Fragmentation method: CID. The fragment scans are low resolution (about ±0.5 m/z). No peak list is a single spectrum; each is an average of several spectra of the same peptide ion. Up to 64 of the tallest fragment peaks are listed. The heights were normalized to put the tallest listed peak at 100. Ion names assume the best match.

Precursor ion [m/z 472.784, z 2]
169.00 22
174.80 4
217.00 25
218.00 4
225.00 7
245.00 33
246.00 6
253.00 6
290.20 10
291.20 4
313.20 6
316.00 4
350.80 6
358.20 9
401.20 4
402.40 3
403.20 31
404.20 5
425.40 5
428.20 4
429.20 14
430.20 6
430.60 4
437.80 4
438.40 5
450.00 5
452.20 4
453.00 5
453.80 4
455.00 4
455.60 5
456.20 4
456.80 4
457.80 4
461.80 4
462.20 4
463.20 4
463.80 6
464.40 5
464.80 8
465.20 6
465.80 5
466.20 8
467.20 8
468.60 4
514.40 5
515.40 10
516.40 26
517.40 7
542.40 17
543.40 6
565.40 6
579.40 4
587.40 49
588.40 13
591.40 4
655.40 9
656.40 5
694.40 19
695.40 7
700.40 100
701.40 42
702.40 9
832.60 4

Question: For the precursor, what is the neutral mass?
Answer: 943.553 Da, obtained as 2 × (m/z − 1.00728).

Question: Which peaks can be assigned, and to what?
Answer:
mz,ion
217.00,a2
245.00,b2
290.20,y2
358.20,b3
403.20,y3
404.20,y3 13C
429.20,b4
430.20,b4 13C
516.40,y4
517.40,y4 13C
542.40,b5
543.40,b5 13C
587.40,y5
588.40,y5 13C
655.40,b6
656.40,b6 13C
700.40,y6
701.40,y6 13C

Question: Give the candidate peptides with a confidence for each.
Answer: IMIALLDR (99%)

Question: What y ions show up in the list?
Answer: y2, y3, y4, y5 and y6.

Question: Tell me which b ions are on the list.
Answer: b2, b3, b4, b5 and b6.